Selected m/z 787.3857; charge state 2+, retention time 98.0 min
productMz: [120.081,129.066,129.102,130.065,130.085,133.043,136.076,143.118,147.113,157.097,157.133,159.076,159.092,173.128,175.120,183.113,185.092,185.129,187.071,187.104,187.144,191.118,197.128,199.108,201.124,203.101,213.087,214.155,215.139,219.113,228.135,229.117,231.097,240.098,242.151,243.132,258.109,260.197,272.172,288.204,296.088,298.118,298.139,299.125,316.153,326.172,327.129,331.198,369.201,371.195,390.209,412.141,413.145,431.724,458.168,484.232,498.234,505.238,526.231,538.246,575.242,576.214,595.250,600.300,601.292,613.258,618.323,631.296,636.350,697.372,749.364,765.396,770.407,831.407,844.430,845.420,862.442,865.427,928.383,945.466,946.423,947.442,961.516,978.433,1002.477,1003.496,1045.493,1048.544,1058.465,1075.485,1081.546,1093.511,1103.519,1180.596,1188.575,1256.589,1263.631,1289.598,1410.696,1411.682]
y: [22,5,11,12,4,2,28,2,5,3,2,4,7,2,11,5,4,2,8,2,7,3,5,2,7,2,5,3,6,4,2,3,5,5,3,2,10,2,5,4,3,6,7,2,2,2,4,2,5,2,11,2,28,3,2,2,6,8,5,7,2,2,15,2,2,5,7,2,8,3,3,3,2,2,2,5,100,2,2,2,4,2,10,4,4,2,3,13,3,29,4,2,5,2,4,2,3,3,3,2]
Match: (pyro)-QWDLSVPEGYQLR
Chance of being right: 99%
Formula: C72H104N18O22; Monoisotopic mass: 1572.7573 Da; Precursor error: -0.3 ppm; Matched intensity: 50%; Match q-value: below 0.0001; Measured neutral mass: 1572.757 Da; Order not fixed by the main ion series: Q1-W2, G9-Q11
Identified fragments: 136.076 is imm. Y | 159.092 is imm. W | 173.128 is internal-LS-CO | 175.120 is y_1 | 183.113 is internal-LS-H2O | 197.128 is internal-VP | 201.124 is internal-LS | 214.155 is internal-QL-CO | 229.117 is internal-DL | 242.151 is internal-QL | 288.204 is y_2 | 298.118 is b_2 | 298.139 is internal-DLS-H2O | 316.153 is internal-DLS | 326.172 is internal-VPE | 413.145 is b_3 | 431.724 is y_7 2+ | 498.234 is a_4 | 526.231 is b_4 | 595.250 is b_5-H2O | 613.258 is b_5 | 636.350 is y_5 | 765.396 is y_6 | 844.430 is y_7-H2O | 845.420 is y_7-NH3 | 862.442 is y_7 | 961.516 is y_8 | 978.433 is b_9-NH3 | 1048.544 is y_9
Probably co-isolated: GEALTEETDVQLPDNMIDGSAR, charge 3, m/z 787.70; its peaks: 187.071 is b_2 | 258.109 is b_3 | 371.195 is b_4 | 390.209 is y_4 | 505.238 is y_5 | 618.323 is y_6 | 749.364 is y_7 | 1075.485 is y_10 | 1188.575 is y_11

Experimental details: The origin of the sample is Dicentrarchus labrax. Cleavage enzyme: trypsin. Instrument used: Orbitrap Exploris 480.